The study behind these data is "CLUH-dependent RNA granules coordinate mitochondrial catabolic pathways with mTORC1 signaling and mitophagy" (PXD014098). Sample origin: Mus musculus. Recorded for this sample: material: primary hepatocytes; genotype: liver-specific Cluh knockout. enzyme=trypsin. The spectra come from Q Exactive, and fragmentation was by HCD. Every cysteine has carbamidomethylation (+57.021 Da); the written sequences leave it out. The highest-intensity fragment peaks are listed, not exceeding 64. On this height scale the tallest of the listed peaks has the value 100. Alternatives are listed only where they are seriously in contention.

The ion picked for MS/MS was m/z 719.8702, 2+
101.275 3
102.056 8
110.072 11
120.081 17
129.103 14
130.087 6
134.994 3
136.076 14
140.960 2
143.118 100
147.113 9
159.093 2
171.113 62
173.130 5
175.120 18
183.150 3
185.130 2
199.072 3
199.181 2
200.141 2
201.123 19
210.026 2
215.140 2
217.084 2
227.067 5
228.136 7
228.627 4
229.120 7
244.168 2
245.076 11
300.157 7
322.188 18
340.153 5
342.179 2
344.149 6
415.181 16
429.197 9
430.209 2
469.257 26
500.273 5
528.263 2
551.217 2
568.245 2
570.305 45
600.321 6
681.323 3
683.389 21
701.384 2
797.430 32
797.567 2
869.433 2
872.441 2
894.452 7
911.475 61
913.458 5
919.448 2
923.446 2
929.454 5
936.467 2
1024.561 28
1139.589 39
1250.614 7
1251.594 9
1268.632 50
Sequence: AVEDLNNLTFFR
Confidence: confident
Mods: none
Chemical formula: C65H99N17O20
Calculated mass: 1437.7252 Da
Mass error: +0.4 ppm
Share of listed intensity explained: 82%
Taxon: Mus musculus
Precursor neutral mass: 1437.726 Da
Order not fixed by the main ion series: A1-V2
Peak assignments: 175.120 = y1, 322.188 = y2, 469.257 = y3, 570.305 = y4, 683.389 = y5, 797.430 = y6, 911.475 = y7, 1024.561 = y8, 1139.589 = y9, 1268.632 = y10, 171.113 = b2, 300.157 = b3, 415.181 = b4, 528.263 = b5, 869.433 = b8, 894.452 = y7-NH3, 1250.614 = y10-H2O, 1251.594 = y10-NH3, 143.118 = a2, 500.273 = a5, 200.141 = internal LN-CO, 201.123 = internal VE-CO, 215.140 = internal LT, 217.084 = internal ED-CO, 227.067 = internal ED-H2O, 228.136 = internal LN, 229.120 = internal VE, 245.076 = internal ED, 342.179 = internal LNN, 102.056 = imm E, 120.081 = imm F